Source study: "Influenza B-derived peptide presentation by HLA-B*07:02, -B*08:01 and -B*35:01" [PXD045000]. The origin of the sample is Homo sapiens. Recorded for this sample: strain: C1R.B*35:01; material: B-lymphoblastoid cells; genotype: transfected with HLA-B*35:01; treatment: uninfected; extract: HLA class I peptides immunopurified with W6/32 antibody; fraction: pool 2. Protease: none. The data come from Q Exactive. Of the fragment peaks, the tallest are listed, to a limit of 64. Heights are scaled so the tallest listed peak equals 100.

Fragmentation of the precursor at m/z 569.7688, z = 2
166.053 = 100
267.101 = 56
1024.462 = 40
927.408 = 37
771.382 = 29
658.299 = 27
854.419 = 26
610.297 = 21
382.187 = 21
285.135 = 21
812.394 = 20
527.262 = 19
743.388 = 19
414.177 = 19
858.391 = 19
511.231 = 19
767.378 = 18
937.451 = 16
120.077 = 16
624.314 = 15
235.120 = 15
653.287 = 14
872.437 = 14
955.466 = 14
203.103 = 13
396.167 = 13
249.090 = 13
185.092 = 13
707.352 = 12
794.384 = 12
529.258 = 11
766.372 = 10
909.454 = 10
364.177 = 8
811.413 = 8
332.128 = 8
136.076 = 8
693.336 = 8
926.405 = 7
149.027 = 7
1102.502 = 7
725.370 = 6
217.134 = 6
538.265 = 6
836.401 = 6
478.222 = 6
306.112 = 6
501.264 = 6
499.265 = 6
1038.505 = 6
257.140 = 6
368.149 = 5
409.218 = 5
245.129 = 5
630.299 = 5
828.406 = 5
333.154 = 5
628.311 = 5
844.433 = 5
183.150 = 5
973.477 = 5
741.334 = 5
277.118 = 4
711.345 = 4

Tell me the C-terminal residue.
Methionine, symbol M.

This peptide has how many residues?
A total of 9 residues.

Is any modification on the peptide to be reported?
Yes: oxidation on M9.

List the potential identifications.
FPHFEITTM[Oxidation]
Probability correct: 0.99

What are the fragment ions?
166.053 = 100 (y1+)
267.101 = 56 (y2+)
1024.462 = 40 (n/a)
927.408 = 37 (n/a)
771.382 = 29 (b6+)
658.299 = 27 (b5+)
854.419 = 26 (b7-H2O+)
610.297 = 21 (n/a)
382.187 = 21 (b3+)
285.135 = 21 (n/a)
812.394 = 20 (n/a)
527.262 = 19 (int(HFEI))
743.388 = 19 (a6+)
414.177 = 19 (int(HFE))
858.391 = 19 (n/a)
511.231 = 19 (int(PHFE))
767.378 = 18 (n/a)
937.451 = 16 (n/a)
120.077 = 16 (n/a)
624.314 = 15 (int(PHFEI))
235.120 = 15 (n/a)
653.287 = 14 (n/a)
872.437 = 14 (b7+)
955.466 = 14 (b8-H2O+)
203.103 = 13 (y2-CH4SO+)
396.167 = 13 (int(HFE-H2O))
249.090 = 13 (y2-H2O+)
185.092 = 13 (n/a)
707.352 = 12 (n/a)
794.384 = 12 (n/a)
529.258 = 11 (b4+)
766.372 = 10 (n/a)
909.454 = 10 (n/a)
364.177 = 8 (b3-H2O+)
811.413 = 8 (n/a)
332.128 = 8 (n/a)
136.076 = 8 (n/a)
693.336 = 8 (n/a)
926.405 = 7 (n/a)
149.027 = 7 (n/a)
1102.502 = 7 (n/a)
725.370 = 6 (n/a)
217.134 = 6 (a2+)
538.265 = 6 (n/a)
836.401 = 6 (n/a)
478.222 = 6 (n/a)
306.112 = 6 (n/a)
501.264 = 6 (a4+)
499.265 = 6 (n/a)
1038.505 = 6 (n/a)
257.140 = 6 (n/a)
368.149 = 5 (y3+)
409.218 = 5 (n/a)
245.129 = 5 (b2+)
630.299 = 5 (a5+)
828.406 = 5 (n/a)
333.154 = 5 (n/a)
628.311 = 5 (n/a)
844.433 = 5 (a7+)
183.150 = 5 (n/a)
973.477 = 5 (b8+)
741.334 = 5 (n/a)
277.118 = 4 (n/a)
711.345 = 4 (n/a)

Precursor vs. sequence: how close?
Using the theoretical m/z of 569.7655, one obtains an error of +5.8 ppm.

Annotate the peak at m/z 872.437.
The peak at m/z 872.437 belongs to b7+, i.e. the first 7 residues (FPHFEIT), charge 1+.

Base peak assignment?
That's y1+ at m/z 166.053, in other words the last residue (M), charge 1+.